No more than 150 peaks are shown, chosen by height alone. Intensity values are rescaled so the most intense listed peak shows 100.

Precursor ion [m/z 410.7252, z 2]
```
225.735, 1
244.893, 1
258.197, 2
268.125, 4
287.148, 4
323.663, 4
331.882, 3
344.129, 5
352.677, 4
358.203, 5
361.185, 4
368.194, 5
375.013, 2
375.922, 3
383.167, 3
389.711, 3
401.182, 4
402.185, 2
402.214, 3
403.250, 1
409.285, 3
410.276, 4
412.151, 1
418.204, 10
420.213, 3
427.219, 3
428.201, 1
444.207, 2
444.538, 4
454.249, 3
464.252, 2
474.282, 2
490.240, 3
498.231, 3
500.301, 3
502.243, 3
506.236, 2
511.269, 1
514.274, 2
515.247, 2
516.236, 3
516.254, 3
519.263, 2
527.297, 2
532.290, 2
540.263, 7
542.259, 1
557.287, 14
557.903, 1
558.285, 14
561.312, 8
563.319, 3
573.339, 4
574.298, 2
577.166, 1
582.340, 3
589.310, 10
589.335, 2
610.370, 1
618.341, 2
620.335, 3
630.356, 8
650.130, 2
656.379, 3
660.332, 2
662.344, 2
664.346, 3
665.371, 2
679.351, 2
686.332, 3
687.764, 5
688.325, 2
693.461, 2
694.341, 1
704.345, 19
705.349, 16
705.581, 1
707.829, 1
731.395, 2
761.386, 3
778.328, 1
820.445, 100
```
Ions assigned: 323.663 [b6^2+], 352.677 [y6-NH3^2+], 361.185 [y3], 401.182 [y4-NH3], 402.185 [y4-NH3 isotope], 402.214 [precursor-NH3^2+], 403.250 [b3], 418.204 [y4], 490.240 [int. FRGE], 557.287 [y5-NH3], 561.312 [a5], 574.298 [y5], 589.310 [b5], 704.345 [y6-NH3], 705.349 [y6-NH3 isotope], 820.445 [precursor]
Proposed sequence: VFRGEGR (98%)
Molecular formula: C35H57N13O10
Precursor error: +0.9 ppm
Cleavages seen: 5 of 6
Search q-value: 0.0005
Neutral mass: 819.436 Da
Residues whose order the peaks leave open: V1-F2

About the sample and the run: Source organism: Caulobacter vibrioides NA1000. Experimental condition: strain: NA1000; medium: PYE. Protein cleavage by trypsin. Acquisition instrument: timsTOF Pro.